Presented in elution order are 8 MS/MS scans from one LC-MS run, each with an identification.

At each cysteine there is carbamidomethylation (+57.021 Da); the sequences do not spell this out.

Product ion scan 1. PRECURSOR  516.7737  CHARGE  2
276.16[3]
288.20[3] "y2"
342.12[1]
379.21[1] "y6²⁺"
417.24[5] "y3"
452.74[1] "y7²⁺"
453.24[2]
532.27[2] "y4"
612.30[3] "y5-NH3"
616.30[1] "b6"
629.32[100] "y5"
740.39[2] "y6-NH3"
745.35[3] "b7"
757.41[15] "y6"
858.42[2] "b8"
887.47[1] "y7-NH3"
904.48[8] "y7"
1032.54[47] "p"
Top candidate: GAFKPDELR
Match probability: 0.99
Modifications: none | Elemental formula: C46H73N13O14 | Share of listed intensity explained: 97% | Taxon: Periconia digitata

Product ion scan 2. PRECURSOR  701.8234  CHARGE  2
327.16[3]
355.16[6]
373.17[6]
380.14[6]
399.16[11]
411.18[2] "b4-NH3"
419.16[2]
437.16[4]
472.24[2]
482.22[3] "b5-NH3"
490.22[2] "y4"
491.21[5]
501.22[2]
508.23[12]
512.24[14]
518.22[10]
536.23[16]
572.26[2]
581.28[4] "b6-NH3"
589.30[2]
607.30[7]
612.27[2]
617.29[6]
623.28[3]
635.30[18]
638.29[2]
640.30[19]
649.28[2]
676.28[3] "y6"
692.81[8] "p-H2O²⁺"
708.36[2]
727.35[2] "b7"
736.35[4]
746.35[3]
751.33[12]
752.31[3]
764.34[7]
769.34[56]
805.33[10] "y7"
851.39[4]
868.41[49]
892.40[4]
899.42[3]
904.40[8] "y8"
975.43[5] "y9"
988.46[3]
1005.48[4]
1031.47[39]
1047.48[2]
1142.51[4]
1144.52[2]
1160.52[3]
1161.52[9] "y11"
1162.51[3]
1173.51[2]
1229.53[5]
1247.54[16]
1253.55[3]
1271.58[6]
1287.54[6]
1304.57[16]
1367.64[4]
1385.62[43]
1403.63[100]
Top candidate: QLDAAVEADAEDR
Match probability: 0.90
Modifications: none | Elemental formula: C56H91N17O25 | Share of listed intensity explained: 9% | Taxon: Periconia digitata
Probable second peptide in the scan: VGSEYVEQIHEN (2+), giving y3 399.16, y4 512.24, b5 536.23, b6 635.30, y5 640.30, b7 764.34, y6 769.34, y7 868.41, b8 892.40, b9 1005.48, y8 1031.47, y9 1160.52, y10 1247.54, b11 1271.58, y11 1304.57

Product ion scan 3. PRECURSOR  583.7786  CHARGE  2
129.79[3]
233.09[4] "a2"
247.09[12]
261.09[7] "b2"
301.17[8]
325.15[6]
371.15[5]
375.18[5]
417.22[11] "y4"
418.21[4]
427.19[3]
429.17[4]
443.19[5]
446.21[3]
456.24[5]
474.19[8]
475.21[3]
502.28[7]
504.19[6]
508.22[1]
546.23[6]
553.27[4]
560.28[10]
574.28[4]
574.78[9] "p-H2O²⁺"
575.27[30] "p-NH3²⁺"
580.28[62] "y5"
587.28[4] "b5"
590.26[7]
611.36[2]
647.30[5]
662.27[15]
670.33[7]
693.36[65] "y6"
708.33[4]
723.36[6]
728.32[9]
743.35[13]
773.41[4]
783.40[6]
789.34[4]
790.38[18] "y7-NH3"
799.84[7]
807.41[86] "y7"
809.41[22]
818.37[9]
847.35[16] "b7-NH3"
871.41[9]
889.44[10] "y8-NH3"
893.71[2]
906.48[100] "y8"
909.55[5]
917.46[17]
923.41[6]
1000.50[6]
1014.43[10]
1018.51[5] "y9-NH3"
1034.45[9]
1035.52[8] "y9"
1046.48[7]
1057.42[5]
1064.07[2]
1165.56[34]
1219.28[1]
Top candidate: MEVNLYNGAR
Match probability: 0.99
Modifications: none | Elemental formula: C49H79N15O16S | Share of listed intensity explained: 56% | Taxon: Periconia digitata

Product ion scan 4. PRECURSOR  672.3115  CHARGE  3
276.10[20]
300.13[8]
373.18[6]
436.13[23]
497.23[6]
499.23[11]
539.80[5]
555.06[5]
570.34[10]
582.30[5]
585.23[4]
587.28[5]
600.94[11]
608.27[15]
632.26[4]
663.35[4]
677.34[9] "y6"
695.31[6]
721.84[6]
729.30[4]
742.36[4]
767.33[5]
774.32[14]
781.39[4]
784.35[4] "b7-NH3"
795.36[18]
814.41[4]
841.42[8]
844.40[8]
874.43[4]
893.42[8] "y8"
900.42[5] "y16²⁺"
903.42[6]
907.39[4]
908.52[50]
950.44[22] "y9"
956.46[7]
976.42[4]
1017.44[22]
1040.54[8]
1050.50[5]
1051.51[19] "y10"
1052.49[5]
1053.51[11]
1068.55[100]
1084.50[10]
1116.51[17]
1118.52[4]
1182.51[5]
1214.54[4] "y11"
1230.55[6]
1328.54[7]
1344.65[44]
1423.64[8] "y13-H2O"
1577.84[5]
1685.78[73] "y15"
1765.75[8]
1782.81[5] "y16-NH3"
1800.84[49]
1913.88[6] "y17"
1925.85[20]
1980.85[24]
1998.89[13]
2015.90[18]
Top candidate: TNNPFQVYTGSESEADKK
Match probability: 0.90
Modifications: none | Elemental formula: C86H131N23O33 | Share of listed intensity explained: 19% | Taxon: Periconia digitata

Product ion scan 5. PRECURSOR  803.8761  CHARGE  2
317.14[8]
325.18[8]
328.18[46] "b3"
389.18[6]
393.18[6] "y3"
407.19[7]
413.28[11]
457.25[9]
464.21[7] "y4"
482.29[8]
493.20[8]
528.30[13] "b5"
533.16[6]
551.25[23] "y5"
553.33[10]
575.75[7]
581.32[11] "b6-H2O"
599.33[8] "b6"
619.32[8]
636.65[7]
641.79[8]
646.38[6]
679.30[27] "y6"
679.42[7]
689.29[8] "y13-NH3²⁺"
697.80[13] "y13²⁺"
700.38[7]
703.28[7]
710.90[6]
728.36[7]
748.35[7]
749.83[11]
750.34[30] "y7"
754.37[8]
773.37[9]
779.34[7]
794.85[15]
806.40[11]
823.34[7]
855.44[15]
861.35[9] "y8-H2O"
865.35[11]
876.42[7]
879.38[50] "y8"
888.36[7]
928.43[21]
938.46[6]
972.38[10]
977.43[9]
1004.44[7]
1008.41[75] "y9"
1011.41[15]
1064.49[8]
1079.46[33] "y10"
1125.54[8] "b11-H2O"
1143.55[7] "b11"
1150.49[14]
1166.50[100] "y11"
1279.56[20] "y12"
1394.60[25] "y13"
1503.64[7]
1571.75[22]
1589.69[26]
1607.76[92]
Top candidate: IVDISAEEAQSAMDK
Match probability: 0.99
Modifications: none | Elemental formula: C66H111N17O27S | Share of listed intensity explained: 51% | Taxon: Periconia digitata

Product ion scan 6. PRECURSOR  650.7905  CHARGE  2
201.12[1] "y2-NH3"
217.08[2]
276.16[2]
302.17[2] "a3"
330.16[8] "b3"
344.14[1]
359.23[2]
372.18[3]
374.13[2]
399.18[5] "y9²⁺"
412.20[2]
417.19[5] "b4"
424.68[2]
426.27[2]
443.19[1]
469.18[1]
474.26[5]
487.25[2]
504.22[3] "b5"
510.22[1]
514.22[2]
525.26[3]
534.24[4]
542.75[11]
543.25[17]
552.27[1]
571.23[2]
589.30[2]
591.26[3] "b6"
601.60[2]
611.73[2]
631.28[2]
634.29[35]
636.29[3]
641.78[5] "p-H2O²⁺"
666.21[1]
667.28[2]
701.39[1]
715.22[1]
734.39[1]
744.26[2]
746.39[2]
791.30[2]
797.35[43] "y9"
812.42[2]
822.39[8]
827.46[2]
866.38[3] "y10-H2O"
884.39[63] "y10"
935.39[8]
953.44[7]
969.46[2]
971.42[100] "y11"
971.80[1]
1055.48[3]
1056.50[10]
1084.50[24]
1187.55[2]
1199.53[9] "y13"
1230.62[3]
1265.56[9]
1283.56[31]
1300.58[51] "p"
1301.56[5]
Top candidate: TEVSSSSSSSGSAK
Match probability: 0.90
Modifications: none | Elemental formula: C49H85N15O26 | Share of listed intensity explained: 56% | Taxon: Periconia digitata

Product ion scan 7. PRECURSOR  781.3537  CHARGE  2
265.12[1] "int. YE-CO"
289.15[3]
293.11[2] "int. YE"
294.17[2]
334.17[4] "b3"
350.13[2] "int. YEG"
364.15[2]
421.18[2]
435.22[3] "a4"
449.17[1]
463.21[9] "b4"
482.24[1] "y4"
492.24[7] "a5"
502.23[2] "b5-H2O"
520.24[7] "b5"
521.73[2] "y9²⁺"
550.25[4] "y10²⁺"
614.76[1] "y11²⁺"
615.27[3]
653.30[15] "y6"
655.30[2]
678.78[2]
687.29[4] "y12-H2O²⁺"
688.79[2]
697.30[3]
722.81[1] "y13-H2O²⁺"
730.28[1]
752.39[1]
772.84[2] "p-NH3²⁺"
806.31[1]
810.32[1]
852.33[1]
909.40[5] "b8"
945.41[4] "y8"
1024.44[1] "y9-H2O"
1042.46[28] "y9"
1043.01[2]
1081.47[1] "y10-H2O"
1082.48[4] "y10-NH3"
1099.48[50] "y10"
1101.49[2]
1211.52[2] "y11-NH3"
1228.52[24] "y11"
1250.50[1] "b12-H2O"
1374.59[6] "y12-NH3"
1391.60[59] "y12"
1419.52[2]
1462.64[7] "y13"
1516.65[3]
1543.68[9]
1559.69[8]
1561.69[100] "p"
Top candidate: VAYEGPYEGNGMFK
Match probability: 0.99
Modifications: none | Elemental formula: C71H100N16O22S | Share of listed intensity explained: 87% | Taxon: Periconia digitata

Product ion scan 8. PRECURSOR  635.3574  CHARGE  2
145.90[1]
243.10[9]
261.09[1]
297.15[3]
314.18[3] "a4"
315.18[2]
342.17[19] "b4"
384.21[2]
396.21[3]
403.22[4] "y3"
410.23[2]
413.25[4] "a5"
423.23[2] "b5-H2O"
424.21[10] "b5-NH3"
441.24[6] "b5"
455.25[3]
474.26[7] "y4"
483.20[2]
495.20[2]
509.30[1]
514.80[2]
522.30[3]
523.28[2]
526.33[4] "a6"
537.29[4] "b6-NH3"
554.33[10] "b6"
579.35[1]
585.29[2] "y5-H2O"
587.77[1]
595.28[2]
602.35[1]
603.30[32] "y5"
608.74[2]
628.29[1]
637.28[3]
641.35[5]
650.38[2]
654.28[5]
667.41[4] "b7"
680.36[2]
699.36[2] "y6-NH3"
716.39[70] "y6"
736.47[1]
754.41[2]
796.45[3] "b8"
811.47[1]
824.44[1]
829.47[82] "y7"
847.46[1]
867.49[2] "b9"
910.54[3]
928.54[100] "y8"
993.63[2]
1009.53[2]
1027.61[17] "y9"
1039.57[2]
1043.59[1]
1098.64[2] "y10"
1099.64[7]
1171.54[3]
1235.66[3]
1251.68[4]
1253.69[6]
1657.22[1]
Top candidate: GNAVVLLEALDR
Match probability: 0.99
Modifications: none | Elemental formula: C55H96N16O18 | Share of listed intensity explained: 79% | Taxon: Periconia digitata

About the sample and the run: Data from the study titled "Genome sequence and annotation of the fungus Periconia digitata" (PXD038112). The origin of the sample is Periconia digitata. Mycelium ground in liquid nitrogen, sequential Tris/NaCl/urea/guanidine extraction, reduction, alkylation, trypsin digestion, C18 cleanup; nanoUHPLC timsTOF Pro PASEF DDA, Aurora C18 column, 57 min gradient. The sample: strain: Y3 (CNCM I-4278); material: mycelium. The protein sample was treated with trypsin for digestion. Instrument | timsTOF Pro.